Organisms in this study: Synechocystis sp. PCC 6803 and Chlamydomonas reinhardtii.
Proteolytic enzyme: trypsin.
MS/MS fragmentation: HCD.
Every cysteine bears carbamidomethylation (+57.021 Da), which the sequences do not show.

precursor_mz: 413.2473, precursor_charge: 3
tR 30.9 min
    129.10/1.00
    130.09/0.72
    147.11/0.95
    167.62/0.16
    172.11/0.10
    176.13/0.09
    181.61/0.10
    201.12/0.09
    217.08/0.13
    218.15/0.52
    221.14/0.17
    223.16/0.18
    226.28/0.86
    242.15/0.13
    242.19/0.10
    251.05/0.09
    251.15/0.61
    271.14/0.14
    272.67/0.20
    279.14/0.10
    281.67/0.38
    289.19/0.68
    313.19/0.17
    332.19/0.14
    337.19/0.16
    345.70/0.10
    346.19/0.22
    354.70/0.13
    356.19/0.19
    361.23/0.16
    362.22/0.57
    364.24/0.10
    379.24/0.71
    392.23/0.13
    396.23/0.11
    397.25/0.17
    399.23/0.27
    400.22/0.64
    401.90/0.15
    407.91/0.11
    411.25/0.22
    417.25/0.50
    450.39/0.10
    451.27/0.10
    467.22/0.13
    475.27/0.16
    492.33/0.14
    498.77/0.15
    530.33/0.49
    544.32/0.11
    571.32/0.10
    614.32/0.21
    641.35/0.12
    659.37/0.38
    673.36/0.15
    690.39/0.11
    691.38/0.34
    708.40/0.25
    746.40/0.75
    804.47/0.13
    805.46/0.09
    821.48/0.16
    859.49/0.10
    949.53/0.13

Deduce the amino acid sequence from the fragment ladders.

Since the precursor at m/z 413.2473 has charge 3+, its neutral mass is 1236.720 Da.

From the C-terminus, the y series, with water plus one proton (19.018) as its origin:
y1 147.11: +128.09 = K
y2 218.15: +71.04 = A
y3 289.19: +71.04 = A
y4 417.25: +128.06 = Q
y5 530.33: +113.08 = L/I
y6 659.37: +129.04 = E
y7 746.40: +87.03 = S
y8 859.49: +113.09 = L/I
The whole peptide (MH+) lies 378.24 above the last y ion, matching an unread stretch

The b-ion series, read from the N-terminus, with a start of 1.007 (one proton):
b2 242.19: +241.18 = a gap that fits K + L/I (order open)
b3 379.24: +137.05 = H
b4 492.33: +113.09 = L/I
b6 708.40: +216.07 = a gap that fits D + T, or E + S (order open)
b7 821.48: +113.08 = L/I

Putting the steps together: [241.18 Da]HLSELQAAK. This is not a full sequence. L is written for L/I.

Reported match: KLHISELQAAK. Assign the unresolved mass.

241.18: KL, 241.179 by calculation
Peptide mass: 1236.719 Da (calculated).

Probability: 0.99
Interpreted peaks: {"129.10": "y1-H2O+", "130.09": "y1-NH3+", "147.11": "y1+", "181.61": "b3-NH3++", "201.12": "y2-NH3+", "217.08": "internal-SE", "218.15": "y2+", "223.16": "internal-LH-CO", "242.15": "internal-LQ", "242.19": "b2+", "251.15": "internal-LH", "271.14": "internal-QAA", "281.67": "b5-NH3++", "289.19": "y3+", "313.19": "internal-LQA", "345.70": "b6-H2O++", "346.19": "b6-NH3++", "354.70": "b6++", "361.23": "b3-H2O+", "362.22": "b3-NH3+", "364.24": "internal-LHI", "379.24": "b3+", "399.23": "y4-H2O+", "400.22": "y4-NH3+", "411.25": "b7++", "417.25": "y4+", "451.27": "internal-LHIS", "467.22": "internal-HISE", "475.27": "b8++", "492.33": "b4+", "498.77": "y9++", "530.33": "y5+", "641.35": "y6-H2O+", "659.37": "y6+", "690.39": "b6-H2O+", "691.38": "b6-NH3+", "708.40": "b6+", "746.40": "y7+", "804.47": "b7-NH3+", "821.48": "b7+", "859.49": "y8+"}